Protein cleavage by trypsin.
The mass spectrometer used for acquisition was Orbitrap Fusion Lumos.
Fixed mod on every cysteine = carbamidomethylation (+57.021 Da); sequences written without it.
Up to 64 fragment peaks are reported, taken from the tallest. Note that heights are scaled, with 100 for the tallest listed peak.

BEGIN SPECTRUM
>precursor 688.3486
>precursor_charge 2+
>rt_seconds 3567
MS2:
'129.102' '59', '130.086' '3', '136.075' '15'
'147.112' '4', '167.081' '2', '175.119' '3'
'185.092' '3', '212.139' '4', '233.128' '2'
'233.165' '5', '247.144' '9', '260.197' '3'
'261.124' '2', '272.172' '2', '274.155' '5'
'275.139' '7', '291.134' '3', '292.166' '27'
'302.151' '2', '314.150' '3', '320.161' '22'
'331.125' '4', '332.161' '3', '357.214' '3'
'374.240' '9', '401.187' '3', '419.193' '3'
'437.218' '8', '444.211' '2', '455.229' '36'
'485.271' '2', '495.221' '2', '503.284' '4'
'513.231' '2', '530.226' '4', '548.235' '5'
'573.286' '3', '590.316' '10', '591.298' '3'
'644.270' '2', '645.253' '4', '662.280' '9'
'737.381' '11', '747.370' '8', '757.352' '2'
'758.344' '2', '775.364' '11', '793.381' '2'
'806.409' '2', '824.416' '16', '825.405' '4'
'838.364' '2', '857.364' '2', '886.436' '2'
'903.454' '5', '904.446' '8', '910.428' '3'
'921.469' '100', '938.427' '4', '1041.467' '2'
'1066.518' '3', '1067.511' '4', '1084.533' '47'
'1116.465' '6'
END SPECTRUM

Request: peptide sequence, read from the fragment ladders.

A neutral mass of 1374.683 Da follows from the precursor at m/z 688.3486 with charge 2+.

y series, reading in from the C-terminus, initial value water plus a proton (19.018):
y1 147.112: +128.094 = K
y2 260.197: +113.085 = L/I
y3 374.240: +114.043 = N
y4 503.284: +129.044 = E
y5 590.316: +87.032 = S
y6 737.381: +147.065 = F
y7 824.416: +87.035 = S
y8 921.469: +97.053 = P
y9 1084.533: +163.064 = Y
Remainder from the last y ion to MH+: 291.16 = a gap that may be K + Y (this step gives no order)

b series, reading in from the N-terminus, initial value a proton (1.007):
b2 292.166: +291.159 = a gap that may be K + Y (this step gives no order)
b3 455.229: +163.063 = Y

That gives [291.159]YPSFSENLK; these steps do not settle the rest. Leu and Ile weigh the same, so both are written L.

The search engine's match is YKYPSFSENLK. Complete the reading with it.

YK weighs 291.158, for the gap of 291.159.
Total: 1374.682 Da calculated, 1374.683 Da from the precursor.

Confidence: 99%
What each peak is: 921.469 is y8, 129.102 is y1-H2O, 1084.533 is y9, 455.229 is b3, 292.166 is b2, 320.161 is b5++, 824.416 is y7, 136.075 is Imm-Y, 737.381 is y6, 590.316 is y5, 662.280 is internal-PSFSEN, 374.240 is y3, 904.446 is y8-NH3, 275.139 is b2-NH3, 274.155 is b2-H2O, 903.454 is y8-H2O, 548.235 is internal-PSFSE, 1067.511 is y9-NH3, 147.112 is y1, 331.125 is internal-SEN, 503.284 is y4, 1066.518 is y9-H2O, 260.197 is y2, 314.150 is internal-PSF-H2O, 419.193 is internal-PSFS, 332.161 is internal-PSF, 185.092 is internal-PS, 130.086 is y1-NH3, 357.214 is y3-NH3, 573.286 is y5-NH3, 233.128 is internal-YP-CO, 444.211 is internal-SENL, 261.124 is internal-YP, 495.221 is internal-YPSF, 485.271 is y4-H2O, 167.081 is internal-PS-H2O, 806.409 is y7-H2O